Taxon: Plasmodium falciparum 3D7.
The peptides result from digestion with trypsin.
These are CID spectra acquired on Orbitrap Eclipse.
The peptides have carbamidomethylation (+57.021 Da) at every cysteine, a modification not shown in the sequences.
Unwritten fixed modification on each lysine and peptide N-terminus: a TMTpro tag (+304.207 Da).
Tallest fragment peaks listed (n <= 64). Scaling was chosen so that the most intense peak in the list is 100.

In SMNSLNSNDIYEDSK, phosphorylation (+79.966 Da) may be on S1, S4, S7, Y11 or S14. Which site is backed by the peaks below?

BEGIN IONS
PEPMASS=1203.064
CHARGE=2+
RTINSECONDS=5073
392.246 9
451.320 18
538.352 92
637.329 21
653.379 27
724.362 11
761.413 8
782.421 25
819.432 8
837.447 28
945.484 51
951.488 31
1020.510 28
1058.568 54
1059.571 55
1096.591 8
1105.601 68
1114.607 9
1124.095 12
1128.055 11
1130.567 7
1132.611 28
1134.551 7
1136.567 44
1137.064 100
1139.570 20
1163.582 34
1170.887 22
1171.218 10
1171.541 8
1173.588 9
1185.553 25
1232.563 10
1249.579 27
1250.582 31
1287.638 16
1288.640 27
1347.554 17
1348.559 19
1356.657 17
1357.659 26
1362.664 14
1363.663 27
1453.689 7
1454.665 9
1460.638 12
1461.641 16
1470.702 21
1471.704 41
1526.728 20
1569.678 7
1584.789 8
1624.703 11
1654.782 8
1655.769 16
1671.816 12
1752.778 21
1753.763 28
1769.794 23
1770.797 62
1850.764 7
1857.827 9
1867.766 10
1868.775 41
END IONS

b4 at 724.362, b5 at 837.447 and b6 at 951.488: consistent with S7, not with S4. y5 at 945.484, y6 at 1058.568 and b9 at 1347.554 can be explained by S7 but not by Y11. A fit to b3 at 637.329, b5 at 837.447 and b6 at 951.488 is obtained with S7 and not with S1. The modification lies on S7, hence SMNSLNS[+79.9663]NDIYEDSK.

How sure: confident, 99%
Fragment ions:
- b1, 392.25
- y1, 451.32
- y2, 538.35
- b3, 637.33
- y3, 653.38
- b4, 724.36
- y4, 782.42
- b5-H2O, 819.43
- b5, 837.45
- y5, 945.48
- b6, 951.49
- b7-H3PO4, 1020.51
- y6, 1058.57
- y6 13C, 1059.57
- b8-H3PO4, 1134.55
- y7, 1173.59
- b9-H3PO4, 1249.58
- b9-H3PO4 13C, 1250.58
- y8, 1287.64
- b9, 1347.55
- b9 13C, 1348.56
- y9-H3PO4, 1356.66
- y9-H3PO4 13C, 1357.66
- b10-H3PO4, 1362.66
- b10, 1460.64
- b10 13C, 1461.64
- y10-H3PO4, 1470.70
- b12-H3PO4, 1654.78
- b13-H3PO4, 1769.79
- b13, 1867.77